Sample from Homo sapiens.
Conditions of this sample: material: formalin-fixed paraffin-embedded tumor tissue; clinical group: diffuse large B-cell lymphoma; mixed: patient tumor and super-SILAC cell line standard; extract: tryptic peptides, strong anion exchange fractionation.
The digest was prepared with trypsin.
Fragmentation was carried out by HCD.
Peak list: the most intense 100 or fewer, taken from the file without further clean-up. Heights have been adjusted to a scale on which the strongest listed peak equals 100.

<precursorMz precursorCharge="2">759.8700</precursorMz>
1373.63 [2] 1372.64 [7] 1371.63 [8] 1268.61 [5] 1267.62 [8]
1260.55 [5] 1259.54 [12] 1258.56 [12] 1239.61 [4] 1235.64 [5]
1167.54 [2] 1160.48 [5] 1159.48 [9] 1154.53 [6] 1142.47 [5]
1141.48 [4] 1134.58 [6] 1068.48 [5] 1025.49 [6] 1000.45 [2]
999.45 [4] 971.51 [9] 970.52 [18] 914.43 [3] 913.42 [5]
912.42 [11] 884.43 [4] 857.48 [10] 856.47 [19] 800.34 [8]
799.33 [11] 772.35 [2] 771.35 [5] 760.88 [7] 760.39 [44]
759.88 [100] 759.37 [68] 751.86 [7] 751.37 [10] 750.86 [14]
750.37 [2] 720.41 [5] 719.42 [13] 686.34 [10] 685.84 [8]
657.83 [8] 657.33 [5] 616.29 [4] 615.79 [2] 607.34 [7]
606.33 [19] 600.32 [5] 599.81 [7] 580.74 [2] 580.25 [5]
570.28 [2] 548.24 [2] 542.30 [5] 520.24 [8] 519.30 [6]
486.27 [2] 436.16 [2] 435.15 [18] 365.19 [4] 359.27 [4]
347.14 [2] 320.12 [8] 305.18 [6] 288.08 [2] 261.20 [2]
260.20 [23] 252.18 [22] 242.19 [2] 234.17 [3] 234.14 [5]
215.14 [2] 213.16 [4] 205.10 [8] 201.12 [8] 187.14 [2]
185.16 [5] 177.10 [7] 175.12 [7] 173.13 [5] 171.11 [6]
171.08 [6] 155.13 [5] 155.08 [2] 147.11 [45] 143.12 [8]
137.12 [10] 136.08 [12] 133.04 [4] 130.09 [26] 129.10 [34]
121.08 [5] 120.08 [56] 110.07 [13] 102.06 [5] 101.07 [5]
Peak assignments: y1+ (147.11), y2+ (260.20), y3+ (359.27), y4+ (519.30), y5+ (606.33), y6+ (719.42), y7+ (856.47), y8+ (970.52), y9++ (542.30), y10++ (599.81), y11++ (657.33), y12++ (685.84), b2+ (205.10), b3+ (320.12), b4+ (435.15), b5+ (548.24), b7+ (799.33), b8+ (912.42), b9+ (999.45), b10+ (1159.48), b10++ (580.25), b11+ (1258.56), b12+ (1371.63), y1-H2O+ (129.10), y1-NH3+ (130.09), y2-H2O+ (242.19), b10-H2O+ (1141.48), b10-NH3+ (1142.47), a2+ (177.10), a5+ (520.24), a7+ (771.35), a8+ (884.43), precursor-H2O++ (750.37), precursor-NH3++ (750.86), precursor++ (759.37), int. IS-CO (173.13), int. VI-CO (185.16), int. IS (201.12), int. VI (213.16), int. GDD (288.08), int. SC(cam)V (347.14), int. LNH (365.19), Imm-H (110.07), Imm-F (120.08), Imm-C(cam) (133.04), Imm-F isotope (121.08), y2+ isotope (261.20), b4+ isotope (436.16), b10++ isotope (580.74), y10++ isotope (600.32), y11++ isotope (657.83), y12++ isotope (686.34), y6+ isotope (720.41), precursor-NH3++ isotope (751.37), precursor++ isotope (759.88), precursor++ 2nd isotope (760.39), precursor++ 3rd isotope (760.88), a7+ isotope (772.35), b7+ isotope (800.34), y7+ isotope (857.48), b8+ isotope (913.42), b8+ 2nd isotope (914.43), y8+ isotope (971.51), b9+ isotope (1000.45), b10+ isotope (1160.48), b12+ isotope (1372.64), b12+ 2nd isotope (1373.63)
Peptide: FGDDLNHISC(cam)VIK selected as M+1
Reliability: 0.90
Modified residues: carbamidomethylation on C10
Elemental formula: C66H104N18O21S
Intensity explained: 81%
Measured neutral mass: 1517.725 Da (M+1 peak)